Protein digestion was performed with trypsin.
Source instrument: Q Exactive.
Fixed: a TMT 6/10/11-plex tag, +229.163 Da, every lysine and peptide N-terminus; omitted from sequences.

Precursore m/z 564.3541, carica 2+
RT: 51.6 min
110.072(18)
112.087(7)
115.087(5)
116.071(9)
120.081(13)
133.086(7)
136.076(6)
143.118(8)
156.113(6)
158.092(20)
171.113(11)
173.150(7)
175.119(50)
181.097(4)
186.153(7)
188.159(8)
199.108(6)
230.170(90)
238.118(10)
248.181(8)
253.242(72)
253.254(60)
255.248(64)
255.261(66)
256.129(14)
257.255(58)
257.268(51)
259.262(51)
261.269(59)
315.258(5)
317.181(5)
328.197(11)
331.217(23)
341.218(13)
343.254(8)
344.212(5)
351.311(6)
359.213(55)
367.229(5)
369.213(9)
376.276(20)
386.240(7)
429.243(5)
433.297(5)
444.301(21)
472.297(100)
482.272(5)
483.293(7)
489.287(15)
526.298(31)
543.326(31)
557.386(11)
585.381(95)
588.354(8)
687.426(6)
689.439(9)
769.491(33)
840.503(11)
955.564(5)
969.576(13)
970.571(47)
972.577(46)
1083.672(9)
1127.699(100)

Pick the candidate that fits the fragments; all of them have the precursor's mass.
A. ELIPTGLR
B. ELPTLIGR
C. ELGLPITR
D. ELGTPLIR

A

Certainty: high
Ion assignments:
| m/z | ion |
|---|---|
| 175.119 | y1 |
| 543.326 | y5 |
| 769.491 | y7 |
| 359.213 | b1 |
| 472.297 | b2 |
| 585.381 | b3 |
| 840.503 | b6 |
| 158.092 | y1-NH3 |
| 328.197 | y3-NH3 |
| 429.243 | y4-NH3 |
| 526.298 | y5-NH3 |
| 331.217 | a1 |
| 444.301 | a2 |
| 557.386 | a3 |
| 1127.699 | p |
| 238.118 | internal PTG-H2O |
| 256.129 | internal PTG |
| 369.213 | internal IPTG |
| 112.087 | R-NH3 immonium |
| 230.170 | whole tag |